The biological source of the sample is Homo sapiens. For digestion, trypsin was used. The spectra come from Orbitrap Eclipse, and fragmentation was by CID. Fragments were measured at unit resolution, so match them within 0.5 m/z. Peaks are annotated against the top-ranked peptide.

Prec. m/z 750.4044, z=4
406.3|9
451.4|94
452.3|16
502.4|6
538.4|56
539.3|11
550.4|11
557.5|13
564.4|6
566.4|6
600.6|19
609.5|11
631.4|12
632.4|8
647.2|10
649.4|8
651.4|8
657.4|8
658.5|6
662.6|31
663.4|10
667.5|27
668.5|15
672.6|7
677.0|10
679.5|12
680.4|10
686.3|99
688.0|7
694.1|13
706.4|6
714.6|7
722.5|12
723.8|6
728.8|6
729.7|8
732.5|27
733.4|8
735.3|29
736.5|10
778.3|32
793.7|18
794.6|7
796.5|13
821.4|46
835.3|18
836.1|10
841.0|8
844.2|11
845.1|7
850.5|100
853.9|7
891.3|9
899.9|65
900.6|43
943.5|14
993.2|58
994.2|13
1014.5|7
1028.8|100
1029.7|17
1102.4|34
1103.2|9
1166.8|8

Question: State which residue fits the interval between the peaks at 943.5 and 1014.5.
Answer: The separation is 71.0, consistent with alanine (A) at residue mass 71.0.

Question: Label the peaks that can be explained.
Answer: 451.4 y1 +K[+304.2071] | 538.4 y2 +S | 667.5 y3 +E | 796.5 y4 +E | 943.5 y5 +F | 1014.5 y6 +A | 793.7 b4 | 850.5 b5 +G | 899.9 b10^2 | 993.2 b11^2 +W | 1028.8 b12^2 +A | 1102.4 b13^2 +F | 1166.8 b14^2 +E | 649.4 y3-H2O | 891.3 b10-H2O^2 | 452.3 y1+i | 539.3 y2+i | 668.5 y3+i | 794.6 b4+i

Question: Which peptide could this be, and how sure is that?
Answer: [+304.2071]-LFLDGEEEK[+304.2071]EWAFEESK[+304.2071] (0.99)

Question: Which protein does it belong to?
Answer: L-aminoadipate-semialdehyde dehydrogenase-phosphopantetheinyl transferase (AASDHPPT, Q9NRN7), residues 218 to 234.

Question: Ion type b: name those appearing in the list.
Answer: b4, b5, b10, b11, b12, b13 and b14.

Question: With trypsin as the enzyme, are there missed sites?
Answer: 1 missed, following K9.